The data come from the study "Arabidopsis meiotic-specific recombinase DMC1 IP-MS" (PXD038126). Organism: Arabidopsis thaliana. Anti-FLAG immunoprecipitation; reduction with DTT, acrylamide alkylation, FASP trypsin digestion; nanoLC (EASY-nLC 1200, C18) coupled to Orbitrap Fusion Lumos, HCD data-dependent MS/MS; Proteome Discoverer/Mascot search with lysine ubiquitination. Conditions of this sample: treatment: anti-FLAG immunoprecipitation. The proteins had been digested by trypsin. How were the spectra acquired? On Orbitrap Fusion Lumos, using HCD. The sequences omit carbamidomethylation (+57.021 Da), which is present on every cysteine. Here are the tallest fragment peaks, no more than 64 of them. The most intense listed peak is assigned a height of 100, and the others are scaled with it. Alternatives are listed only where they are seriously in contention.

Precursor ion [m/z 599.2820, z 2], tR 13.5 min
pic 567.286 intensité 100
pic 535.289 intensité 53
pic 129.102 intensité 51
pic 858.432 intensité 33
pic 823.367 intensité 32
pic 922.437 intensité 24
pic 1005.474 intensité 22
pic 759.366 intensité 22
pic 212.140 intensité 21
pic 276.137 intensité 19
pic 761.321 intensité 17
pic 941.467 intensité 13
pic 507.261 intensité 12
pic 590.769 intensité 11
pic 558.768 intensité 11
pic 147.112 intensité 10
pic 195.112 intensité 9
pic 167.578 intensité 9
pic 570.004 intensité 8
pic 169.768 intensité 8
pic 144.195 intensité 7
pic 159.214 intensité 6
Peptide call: KM[+15.9949]VGGSDVGGM[+15.9949]K
Estimated confidence: strong, 90%
Mods: oxidation on M2 and oxidation on M11
Chemical formula: C47H84N14O18S2
Backbone bonds with an ion: 4 of 11
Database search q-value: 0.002
Protein: Probable cinnamyl alcohol dehydrogenase 9 (CAD9, P42734)
Protein positions: 296-307
Order not fixed by the main ion series: K1-M2, G4-D7, V8-M11
Identified fragments: y1-H2O (129.102), y1 (147.112), b2-CH4SO (212.140), b2 (276.137), y5 (507.261), precursor-CH4SO(2+) (567.286), precursor-NH3(2+) (590.769), y9-CH4SO (759.366), y9 (823.367), y10-CH4SO (858.432), y10 (922.437), y11-CH4SO (1005.474)